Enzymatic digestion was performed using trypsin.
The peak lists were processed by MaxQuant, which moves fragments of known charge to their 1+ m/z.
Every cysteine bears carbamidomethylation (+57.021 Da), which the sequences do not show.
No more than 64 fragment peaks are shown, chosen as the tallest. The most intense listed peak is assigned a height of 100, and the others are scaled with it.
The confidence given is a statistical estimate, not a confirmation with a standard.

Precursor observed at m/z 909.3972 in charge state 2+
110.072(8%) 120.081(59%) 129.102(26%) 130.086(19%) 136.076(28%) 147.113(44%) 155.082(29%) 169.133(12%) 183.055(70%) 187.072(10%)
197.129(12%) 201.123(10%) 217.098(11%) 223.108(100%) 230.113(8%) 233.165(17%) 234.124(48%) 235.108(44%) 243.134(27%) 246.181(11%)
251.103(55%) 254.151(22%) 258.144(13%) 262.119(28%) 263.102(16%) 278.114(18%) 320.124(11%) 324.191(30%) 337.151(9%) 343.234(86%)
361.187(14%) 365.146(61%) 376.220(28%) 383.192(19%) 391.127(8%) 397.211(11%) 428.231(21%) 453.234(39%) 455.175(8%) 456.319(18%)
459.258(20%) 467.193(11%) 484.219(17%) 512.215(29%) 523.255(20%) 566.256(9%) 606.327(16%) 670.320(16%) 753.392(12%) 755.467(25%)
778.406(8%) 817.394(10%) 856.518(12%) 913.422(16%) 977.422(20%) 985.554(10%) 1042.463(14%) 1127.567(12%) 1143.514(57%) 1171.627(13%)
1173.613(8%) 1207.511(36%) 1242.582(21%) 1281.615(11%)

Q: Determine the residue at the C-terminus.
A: K, lysine.

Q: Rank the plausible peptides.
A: SYNFVTECFFM[+15.9949]TQK
Posterior probability: 0.99
Lower-ranked matches: none found

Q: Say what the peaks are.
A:
immonium F	120.081
y1-H2O+	129.102
y1-NH3+	130.086
immonium Y	136.076
y1+	147.113
a2+	223.108
b2+	251.103
y2-NH3+	258.144
a3+	337.151
internal NFV	361.187
b3+	365.146
y3+	376.220
internal TEC	391.127
internal CFF	455.175
y4-CH4SO+	459.258
a4+	484.219
b4+	512.215
y4+	523.255
y5-CH4SO+	606.327
y5+	670.320
y6-CH4SO+	753.392
y6+	817.394
y7-CH4SO+	913.422
y7+	977.422
y8-CH4SO+	1042.463
y9-CH4SO+	1143.514
y9+	1207.511
y10-CH4SO+	1242.582